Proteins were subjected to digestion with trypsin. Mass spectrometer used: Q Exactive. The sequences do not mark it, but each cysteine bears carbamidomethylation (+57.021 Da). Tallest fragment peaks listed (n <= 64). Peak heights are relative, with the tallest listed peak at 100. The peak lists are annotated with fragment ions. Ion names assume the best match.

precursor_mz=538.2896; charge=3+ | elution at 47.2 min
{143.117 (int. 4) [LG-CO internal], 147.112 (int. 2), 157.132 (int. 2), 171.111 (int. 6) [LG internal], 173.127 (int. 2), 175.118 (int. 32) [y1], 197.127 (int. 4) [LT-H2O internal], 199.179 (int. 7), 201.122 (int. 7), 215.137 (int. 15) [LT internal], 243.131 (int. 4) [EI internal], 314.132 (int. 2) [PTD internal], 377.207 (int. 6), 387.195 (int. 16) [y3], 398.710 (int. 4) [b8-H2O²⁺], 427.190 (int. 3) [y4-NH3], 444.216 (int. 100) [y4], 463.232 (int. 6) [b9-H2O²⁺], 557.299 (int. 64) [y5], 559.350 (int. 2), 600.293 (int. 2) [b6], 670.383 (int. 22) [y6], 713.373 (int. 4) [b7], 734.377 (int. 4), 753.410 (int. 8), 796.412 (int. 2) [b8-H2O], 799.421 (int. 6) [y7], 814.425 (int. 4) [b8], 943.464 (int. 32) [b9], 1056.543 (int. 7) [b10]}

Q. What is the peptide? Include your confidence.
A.
* TGKPTDLTEILGPDR (confidence 99%)

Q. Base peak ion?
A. The annotation at m/z 444.216 is y4, which stands for the last 4 residues (GPDR), charge 1+.

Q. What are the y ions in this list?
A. y1, y3, y4, y5, y6 and y7.

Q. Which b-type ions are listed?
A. b6, b7, b8, b9 and b10.